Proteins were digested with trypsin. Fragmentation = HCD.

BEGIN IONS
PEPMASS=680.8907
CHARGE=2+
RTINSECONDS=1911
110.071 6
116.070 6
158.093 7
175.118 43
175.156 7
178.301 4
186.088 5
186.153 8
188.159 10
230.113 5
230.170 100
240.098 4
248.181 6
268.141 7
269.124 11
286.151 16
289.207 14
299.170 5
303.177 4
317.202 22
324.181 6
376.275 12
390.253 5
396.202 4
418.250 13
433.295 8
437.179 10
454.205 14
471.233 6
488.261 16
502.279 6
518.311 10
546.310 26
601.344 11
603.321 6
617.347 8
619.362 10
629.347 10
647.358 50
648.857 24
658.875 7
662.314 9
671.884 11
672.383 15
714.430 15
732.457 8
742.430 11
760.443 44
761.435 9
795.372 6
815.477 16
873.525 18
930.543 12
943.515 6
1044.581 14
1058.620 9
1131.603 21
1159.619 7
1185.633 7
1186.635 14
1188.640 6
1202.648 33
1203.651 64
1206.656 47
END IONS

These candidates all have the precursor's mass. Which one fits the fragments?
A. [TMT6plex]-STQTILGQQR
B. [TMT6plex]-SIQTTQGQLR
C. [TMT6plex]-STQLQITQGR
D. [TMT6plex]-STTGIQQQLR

Selected: A, [TMT6plex]-STQTILGQQR. Tally of matched b and y ions: 15 for A, 5 for B, 7 for C and 6 for D.

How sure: very high, 99%
Matched peaks:
158.093 y1-NH3
175.118 y1
186.088 internal GQ
230.113 internal TQ
230.170 intact tag
286.151 y2-NH3
289.207 a1
299.170 internal LGQ
303.177 y2
317.202 b1
390.253 a2
418.250 b2
471.233 y4-NH3
488.261 y4
518.311 a3
546.310 b3
601.344 y5
619.362 a4
629.347 b4-H2O
647.358 b4
671.884 parent-H2O(2+)
672.383 parent-NH3(2+)
714.430 y6
742.430 b5-H2O
760.443 b5
815.477 y7
873.525 b6
930.543 b7
1044.581 y9
1058.620 b8